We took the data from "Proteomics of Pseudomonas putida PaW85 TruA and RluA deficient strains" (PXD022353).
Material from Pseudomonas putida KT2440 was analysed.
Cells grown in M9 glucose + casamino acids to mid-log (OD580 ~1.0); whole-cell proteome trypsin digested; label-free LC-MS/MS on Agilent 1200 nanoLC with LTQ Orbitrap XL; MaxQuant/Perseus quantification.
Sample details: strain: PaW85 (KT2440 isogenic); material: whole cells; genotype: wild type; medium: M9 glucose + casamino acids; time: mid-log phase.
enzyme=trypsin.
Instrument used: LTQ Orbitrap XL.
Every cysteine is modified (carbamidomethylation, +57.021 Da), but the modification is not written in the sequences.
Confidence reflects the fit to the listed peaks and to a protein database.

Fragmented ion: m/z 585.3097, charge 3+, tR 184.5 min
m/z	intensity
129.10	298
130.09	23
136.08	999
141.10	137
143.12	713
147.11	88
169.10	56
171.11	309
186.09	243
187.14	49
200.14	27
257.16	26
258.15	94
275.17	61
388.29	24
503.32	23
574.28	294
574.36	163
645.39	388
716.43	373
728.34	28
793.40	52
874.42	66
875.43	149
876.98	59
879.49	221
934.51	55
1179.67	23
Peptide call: APTTLDEFYAAADKLK
Posterior probability: 0.90
Alternatives: none
PTMs: none
Elemental formula: C80H124N18O26
Theoretical neutral mass: 1752.8934 Da
Error: +7.9 ppm
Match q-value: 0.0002
From protein: Mannose/glucose ABC transporter, glucose-binding periplasmic protein (gtsA, Q88P38)
Position in protein: 165-180
Taxon: Pseudomonas putida
Neutral mass: 1752.907 Da
Residues the ladder does not order: A1-P2, T3-E7, K14-L15
Interpreted peaks:
y1-H2O+ 129.10
y1-NH3+ 130.09
imm(Y) 136.08
a2+ 141.10
y1+ 147.11
b2+ 169.10
y3+ 388.29
y4+ 503.32
y5+ 574.36
y6+ 645.39
y7+ 716.43
b7+ 728.34
y14++ 793.40
b8+ 875.43
y8+ 879.49